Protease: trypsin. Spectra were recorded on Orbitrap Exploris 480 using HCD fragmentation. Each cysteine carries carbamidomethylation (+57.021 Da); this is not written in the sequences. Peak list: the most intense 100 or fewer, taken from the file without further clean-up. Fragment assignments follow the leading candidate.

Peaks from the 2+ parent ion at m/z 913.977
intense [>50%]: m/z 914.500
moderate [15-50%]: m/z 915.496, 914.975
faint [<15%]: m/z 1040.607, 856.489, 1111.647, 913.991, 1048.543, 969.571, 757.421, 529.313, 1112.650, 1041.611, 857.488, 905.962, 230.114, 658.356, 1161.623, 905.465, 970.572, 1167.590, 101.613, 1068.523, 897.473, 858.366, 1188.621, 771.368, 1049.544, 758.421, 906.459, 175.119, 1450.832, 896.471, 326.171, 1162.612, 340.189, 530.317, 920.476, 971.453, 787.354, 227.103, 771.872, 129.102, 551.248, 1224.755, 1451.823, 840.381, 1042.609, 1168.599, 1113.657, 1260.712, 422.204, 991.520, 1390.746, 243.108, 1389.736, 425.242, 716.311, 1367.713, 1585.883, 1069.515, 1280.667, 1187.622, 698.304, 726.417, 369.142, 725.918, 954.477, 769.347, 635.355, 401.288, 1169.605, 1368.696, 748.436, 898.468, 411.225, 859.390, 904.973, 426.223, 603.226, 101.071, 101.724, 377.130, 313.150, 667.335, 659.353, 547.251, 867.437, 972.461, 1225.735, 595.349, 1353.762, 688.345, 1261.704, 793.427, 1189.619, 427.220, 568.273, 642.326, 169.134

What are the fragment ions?
1040.61: y10
856.49: y8
1111.65: y11
969.57: y9
757.42: y7
529.31: y5
1112.65: y11 13C
1041.61: y10 13C
857.49: y8 13C
905.96: prec-NH3(2+) 13C
658.36: y6
905.47: prec-NH3(2+)
970.57: y9 13C
758.42: y7 13C
906.46: prec-NH3(2+) 13C2
175.12: y1
1450.83: y14
326.17: VEP internal
340.19: PEL internal
530.32: y5 13C
971.45: b10
787.35: b8
227.10: PE internal
840.38: b9-H2O
1042.61: y10 13C2
1113.66: y11 13C2
425.24: VVEP internal
716.31: b7
698.30: b7-H2O
726.42: y14(2+) 13C
725.92: y14(2+)
769.35: b8-H2O
411.23: PELA internal
904.97: prec-H2O(2+)
603.23: b6
377.13: b4
972.46: b10 13C
595.35: PELAAI internal
1353.76: y13
427.22: SPEL internal

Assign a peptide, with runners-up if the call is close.
SSDSPELAAIVVEPISGR, probability 99%

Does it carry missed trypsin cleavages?
Missed sites: 0.

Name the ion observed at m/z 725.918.
The annotation at m/z 725.918 is y14(2+), which stands for the last 14 residues (PELAAIVVEPISGR), charge 2+.

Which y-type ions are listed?
y1, y5, y6, y7, y8, y9, y10, y11, y13 and y14.